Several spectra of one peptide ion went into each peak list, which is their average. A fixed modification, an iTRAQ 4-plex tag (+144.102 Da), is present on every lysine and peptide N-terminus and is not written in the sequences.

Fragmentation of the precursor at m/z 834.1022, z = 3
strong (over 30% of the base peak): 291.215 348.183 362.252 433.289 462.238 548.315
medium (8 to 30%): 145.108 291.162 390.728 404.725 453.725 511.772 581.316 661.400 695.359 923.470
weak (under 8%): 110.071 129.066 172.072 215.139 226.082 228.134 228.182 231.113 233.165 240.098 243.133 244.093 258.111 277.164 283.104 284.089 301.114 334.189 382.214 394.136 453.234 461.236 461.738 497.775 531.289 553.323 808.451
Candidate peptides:
1. LGEHNIDVLEGNEQFIN(+0.98)AAK, 0.99
Chemical formula: C104[13C]6H174N28[15N]2O36; Calculated mass: 2499.2849 Da
Peak identities:
ion	m/z
H immonium	110.071
intact tag	145.108
internal GN	172.072
internal LE-CO	215.139
internal NE-H2O	226.082
internal NI	228.134
internal EQ-H2O	240.098
internal LE	243.133
internal NE	244.093
internal EQ	258.111
internal EGN-H2O	283.104
b4++	291.162
y1	291.215
internal EGN	301.114
b5++	348.183
y2	362.252
b6++	404.725
y3	433.289
b7-H2O++	453.234
b7-NH3++	453.725
b7++	462.238
b8++	511.772
y4-NH3	531.289
y4	548.315
a4	553.323
b4	581.316
y5	661.400
b5	695.359
b6	808.451
b7	923.470

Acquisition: Source organism: Arabidopsis thaliana. Fragmentation type: HCD.